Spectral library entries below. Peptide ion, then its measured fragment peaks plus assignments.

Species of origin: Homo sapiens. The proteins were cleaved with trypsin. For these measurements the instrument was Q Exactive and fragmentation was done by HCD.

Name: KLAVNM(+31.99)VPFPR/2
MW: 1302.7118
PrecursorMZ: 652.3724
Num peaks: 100
120.082 17 immonium F
129.094 4
129.103 100
130.088 5
136.077 22
141.067 13
143.119 5
147.114 12
152.072 5
155.119 6
157.135 6
158.094 54 y1-NH3
159.094 6
171.114 5
175.120 30 y1
183.151 5
185.130 6
186.089 39
187.073 15
191.986 5
192.012 4
192.037 5
192.059 6
192.079 6
192.099 6
192.117 6
192.134 6
192.150 5
192.166 5
192.181 5
197.167 6
215.141 14
225.162 5 b2-NH3
230.152 14
240.136 17
242.188 5 b2
243.136 15
255.147 12 y2-NH3
262.089 4
272.173 20 y2
272.258 4
281.165 5
282.147 15
286.998 4
290.149 5
294.150 36
299.174 34
313.225 5 b3
327.167 5
345.179 5
362.140 4
377.149 7 int(VNM(+31.99))
408.196 4
409.177 6
473.986 4
474.112 5
474.211 5
474.290 12
474.371 11
474.439 6
474.503 7
474.561 6
489.324 8
489.402 5
491.262 4
492.251 7
499.270 6 y4-NH3
516.299 25 y4
555.265 6
556.252 14
563.287 12
612.303 4
615.367 5 y5
626.300 4
627.290 7
644.354 7
725.368 5
726.359 7
735.232 4
735.356 12
778.398 13 y6
812.401 13
813.381 24
859.379 5
876.395 14
877.385 20
892.444 48 y7
929.490 4
937.555 6
941.446 6
942.435 18
988.408 6
991.500 30 y8
993.527 5
1005.433 4
1006.432 13
1055.516 18
1062.551 90 y9
1119.514 6
1175.640 39 y10
Estimated probability: 0.90